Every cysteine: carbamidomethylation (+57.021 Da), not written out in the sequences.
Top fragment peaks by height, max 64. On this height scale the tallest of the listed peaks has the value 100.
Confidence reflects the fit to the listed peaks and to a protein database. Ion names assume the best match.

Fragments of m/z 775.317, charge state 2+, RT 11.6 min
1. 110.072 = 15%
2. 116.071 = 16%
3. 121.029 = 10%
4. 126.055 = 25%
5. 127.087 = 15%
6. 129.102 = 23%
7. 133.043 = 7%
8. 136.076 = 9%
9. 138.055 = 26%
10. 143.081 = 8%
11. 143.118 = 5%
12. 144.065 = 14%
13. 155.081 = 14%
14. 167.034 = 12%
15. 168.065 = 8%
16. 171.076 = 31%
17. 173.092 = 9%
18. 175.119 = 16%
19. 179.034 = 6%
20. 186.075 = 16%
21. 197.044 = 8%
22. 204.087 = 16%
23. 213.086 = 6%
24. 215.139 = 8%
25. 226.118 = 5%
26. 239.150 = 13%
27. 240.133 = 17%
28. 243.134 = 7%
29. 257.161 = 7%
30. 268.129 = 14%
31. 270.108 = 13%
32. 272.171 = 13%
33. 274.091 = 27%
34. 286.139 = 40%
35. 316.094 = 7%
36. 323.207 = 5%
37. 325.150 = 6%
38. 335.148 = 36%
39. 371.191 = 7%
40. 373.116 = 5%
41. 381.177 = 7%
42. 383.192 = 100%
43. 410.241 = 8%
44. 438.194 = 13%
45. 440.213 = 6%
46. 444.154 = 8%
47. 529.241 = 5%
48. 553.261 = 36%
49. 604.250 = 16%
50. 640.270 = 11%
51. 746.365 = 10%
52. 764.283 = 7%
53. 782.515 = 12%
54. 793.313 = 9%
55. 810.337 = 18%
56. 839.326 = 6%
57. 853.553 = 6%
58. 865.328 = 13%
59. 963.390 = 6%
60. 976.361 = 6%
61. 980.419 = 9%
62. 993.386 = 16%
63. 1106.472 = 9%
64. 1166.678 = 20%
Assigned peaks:
y1 +R	175.119
y2 +C	335.148
y5 +PGD	604.250
y6 +C	764.283
y7 +T	865.328
y8 +Q	993.386
y9 +I	1106.472
b2 +PD	213.086
b3 +C	373.116
b4 +A	444.154
y8-17	976.361
imm(C(cam))	133.043
Candidate peptides:
- PDCAIQTCPGDCR, near certain
Mods: only the fixed ones
Chemical formula: C59H96N20O23S3
Theoretical neutral mass: 1548.6119 Da
Explained intensity: 16%
Bond coverage: 9 of 12
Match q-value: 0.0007
Measured neutral mass: 1548.619 Da
Specificity: one end was not made by the enzyme
Order not shown by the fragments: P1-D2, P9-D11

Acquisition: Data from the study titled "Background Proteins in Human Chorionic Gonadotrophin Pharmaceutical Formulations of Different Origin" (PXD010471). Derived from Homo sapiens. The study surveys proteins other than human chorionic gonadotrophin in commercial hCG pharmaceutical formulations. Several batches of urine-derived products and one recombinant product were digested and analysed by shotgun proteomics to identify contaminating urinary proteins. Digestion protease: trypsin. Measured on Q Exactive (HCD).